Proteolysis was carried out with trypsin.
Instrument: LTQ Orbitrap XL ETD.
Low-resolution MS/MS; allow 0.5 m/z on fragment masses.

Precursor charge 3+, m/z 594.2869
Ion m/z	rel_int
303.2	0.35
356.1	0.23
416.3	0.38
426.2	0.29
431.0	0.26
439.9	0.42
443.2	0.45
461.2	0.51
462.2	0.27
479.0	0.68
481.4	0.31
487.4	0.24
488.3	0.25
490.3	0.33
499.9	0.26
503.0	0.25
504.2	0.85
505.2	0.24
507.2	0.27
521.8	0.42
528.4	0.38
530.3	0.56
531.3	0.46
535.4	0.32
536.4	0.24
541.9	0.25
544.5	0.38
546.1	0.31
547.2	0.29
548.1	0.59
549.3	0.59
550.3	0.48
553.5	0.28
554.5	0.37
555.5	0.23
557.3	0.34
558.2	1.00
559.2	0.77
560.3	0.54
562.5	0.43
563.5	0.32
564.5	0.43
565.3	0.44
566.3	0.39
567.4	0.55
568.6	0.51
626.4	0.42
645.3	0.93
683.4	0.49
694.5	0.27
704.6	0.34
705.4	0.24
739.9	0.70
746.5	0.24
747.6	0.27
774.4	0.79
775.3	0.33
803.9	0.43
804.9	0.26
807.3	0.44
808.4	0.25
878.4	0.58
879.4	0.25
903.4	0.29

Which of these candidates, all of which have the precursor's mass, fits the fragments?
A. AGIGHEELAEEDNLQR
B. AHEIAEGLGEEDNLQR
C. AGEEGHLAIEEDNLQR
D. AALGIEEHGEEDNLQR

A

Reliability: almost certain
Labelled peaks:
y2+	303.2
y3+	416.3
b9++	439.9
b10++	504.2
y4+	530.3
y9++	544.5
b6+	565.3
b12++	626.4
y5+	645.3
b13++	683.4
b14++	739.9
y6+	774.4
y6+ M+1	775.3
b15++	803.9
b8+	807.3
b8+ M+1	808.4
b9+	878.4
b9+ M+1	879.4
y7+	903.4